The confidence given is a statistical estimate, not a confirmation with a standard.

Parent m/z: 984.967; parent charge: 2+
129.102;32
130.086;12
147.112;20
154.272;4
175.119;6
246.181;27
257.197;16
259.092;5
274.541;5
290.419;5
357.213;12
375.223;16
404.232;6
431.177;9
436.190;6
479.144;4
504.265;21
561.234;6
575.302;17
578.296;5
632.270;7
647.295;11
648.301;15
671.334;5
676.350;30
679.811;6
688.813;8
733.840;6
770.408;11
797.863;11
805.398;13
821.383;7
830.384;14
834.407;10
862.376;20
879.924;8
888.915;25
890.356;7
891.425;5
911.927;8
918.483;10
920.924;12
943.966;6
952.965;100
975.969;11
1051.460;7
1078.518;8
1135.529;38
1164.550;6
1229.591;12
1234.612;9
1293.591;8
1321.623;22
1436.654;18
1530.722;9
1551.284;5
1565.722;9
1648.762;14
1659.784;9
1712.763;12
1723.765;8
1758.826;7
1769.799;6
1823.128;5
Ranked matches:
1. KKM[Oxidation]EDSVGC[Carbamidomethyl]LETAEEVK | 0.99
Modified residues: oxidation on M3 and carbamidomethylation on C9
Calculated mass: 1967.9180 Da
Intensity explained: 83%
Protein's organism: Homo sapiens
Observed mass: 1967.919 Da
Matched peaks:
  147.112 y1
  246.181 y2
  375.223 y3
  504.265 y4
  575.302 y5
  676.350 y6
  805.398 y7
  918.483 y8
  1078.518 y9
  1135.529 y10
  1234.612 y11
  1321.623 y12
  1436.654 y13
  1565.722 y14
  1712.763 y15
  920.924 y16^2
  257.197 b2
  404.232 b3
  648.301 b5
  834.407 b7
  891.425 b8
  1051.460 b9
  1164.550 b10
  1293.591 b11
  647.295 b11^2
  797.863 b14^2
  1723.765 b15
  862.376 b15^2
  911.927 b16^2
  129.102 y1-H2O
  130.086 y1-NH3
  357.213 y3-H2O
  888.915 y16-CH4SO^2
  671.334 b6-CH4SO
  770.408 b7-CH4SO
  1229.591 b11-CH4SO
  688.813 b12-H2O^2
  1530.722 b14-CH4SO
  1758.826 b16-CH4SO
  952.965 parent-CH4SO^2
  975.969 parent-H2O^2
  259.092 int. EE
  431.177 int. EDSV
  479.144 int. M[Oxidation]EDS

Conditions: The sample derives from Homo sapiens. Digestion: trypsin. Precursor fragmentation: HCD.